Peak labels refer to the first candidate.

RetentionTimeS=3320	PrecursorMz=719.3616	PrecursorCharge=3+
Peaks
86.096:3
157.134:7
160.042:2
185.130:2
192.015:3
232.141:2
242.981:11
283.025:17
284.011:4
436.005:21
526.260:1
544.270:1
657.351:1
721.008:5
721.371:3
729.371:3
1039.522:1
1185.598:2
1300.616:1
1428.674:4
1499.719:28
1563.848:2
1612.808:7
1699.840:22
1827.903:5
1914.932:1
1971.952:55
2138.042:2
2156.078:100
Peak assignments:
mz,ion
2156.08,parent
1971.95,y19
1499.72,y14
1699.84,y16
1612.81,y15
157.13,a2
1827.90,y17
1428.67,y13
86.10,L/I immonium
729.37,y7-NH3
232.14,y2
1185.60,y11
185.13,b2
1300.62,y12
1039.52,y10-NH3
1914.93,y18
544.27,b6
657.35,b7
526.26,b6-H2O
Peptide candidates:
  AIGSQSLAQDEPNVSVGRDGR (99%)
Formula: C87H146N30O34
Backbone bonds with an ion: 10 of 20
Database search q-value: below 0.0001
Order not fixed by the main ion series: A1-I2, E11-D19, G20-R21

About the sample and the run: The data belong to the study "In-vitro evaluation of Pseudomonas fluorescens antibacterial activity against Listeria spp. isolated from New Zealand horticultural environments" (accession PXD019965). Taxon: Pseudomonas fluorescens. Recorded for this sample: material: cells; medium: BHI broth; time: 24 h growth; extract: whole-cell lysate, tryptic digest. Digested with trypsin. MS instrument: TripleTOF 6600.